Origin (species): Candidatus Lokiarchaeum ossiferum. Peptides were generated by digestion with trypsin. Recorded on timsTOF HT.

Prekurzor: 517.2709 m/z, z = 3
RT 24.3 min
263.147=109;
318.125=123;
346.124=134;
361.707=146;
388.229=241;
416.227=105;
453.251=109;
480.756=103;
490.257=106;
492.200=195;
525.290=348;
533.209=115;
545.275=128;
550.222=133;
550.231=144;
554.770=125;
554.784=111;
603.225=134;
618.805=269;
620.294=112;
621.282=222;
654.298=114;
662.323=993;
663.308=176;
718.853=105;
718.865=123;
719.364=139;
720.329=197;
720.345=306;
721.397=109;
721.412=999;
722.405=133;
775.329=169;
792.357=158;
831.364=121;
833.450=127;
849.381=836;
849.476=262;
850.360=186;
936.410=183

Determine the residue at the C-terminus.
Arginine, written R.

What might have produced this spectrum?
IISEEEQPVHGGVR, probability 99%

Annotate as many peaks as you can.
388.229 y4, 525.290 y5, 263.147 y5 2+, 721.412 y7, 849.476 y8, 618.805 y11 2+, 662.323 y12 2+, 718.865 y13 2+, 480.756 y9-H2O 2+, 545.275 y10-H2O 2+, 346.124 internal-SEE, 719.364 y13 2+ iso1

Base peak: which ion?
The signal at m/z 721.412 is annotated y7: the last 7 residues (PVHGGVR), charge 1+.

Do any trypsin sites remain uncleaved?
No site was missed.

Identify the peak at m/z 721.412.
m/z 721.412 corresponds to y7, i.e. the last 7 residues (PVHGGVR), charge 1+.